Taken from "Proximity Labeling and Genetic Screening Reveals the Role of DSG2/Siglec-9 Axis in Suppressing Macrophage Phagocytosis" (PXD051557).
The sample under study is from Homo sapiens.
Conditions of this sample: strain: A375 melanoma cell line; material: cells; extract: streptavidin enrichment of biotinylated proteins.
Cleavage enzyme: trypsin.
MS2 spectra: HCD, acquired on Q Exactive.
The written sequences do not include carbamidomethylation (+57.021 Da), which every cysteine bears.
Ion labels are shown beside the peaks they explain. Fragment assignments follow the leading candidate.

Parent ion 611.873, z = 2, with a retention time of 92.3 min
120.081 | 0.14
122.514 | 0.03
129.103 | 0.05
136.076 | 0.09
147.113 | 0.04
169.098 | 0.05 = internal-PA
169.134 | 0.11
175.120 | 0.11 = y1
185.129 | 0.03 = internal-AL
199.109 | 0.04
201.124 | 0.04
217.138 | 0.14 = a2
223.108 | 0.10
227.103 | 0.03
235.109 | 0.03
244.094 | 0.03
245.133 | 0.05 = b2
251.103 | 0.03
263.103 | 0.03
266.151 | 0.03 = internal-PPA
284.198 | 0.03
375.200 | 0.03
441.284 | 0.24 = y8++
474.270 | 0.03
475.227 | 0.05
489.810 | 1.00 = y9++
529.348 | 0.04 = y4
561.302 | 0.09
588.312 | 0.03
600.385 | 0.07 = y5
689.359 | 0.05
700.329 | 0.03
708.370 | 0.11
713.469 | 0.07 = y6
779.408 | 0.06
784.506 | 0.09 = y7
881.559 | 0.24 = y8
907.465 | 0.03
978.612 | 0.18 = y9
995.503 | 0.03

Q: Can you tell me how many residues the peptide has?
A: 11 residues in total.

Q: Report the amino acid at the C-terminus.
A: R = arginine.

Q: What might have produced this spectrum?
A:
- IMPPALALQLR [confident, 99%]

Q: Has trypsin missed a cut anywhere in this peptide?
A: None.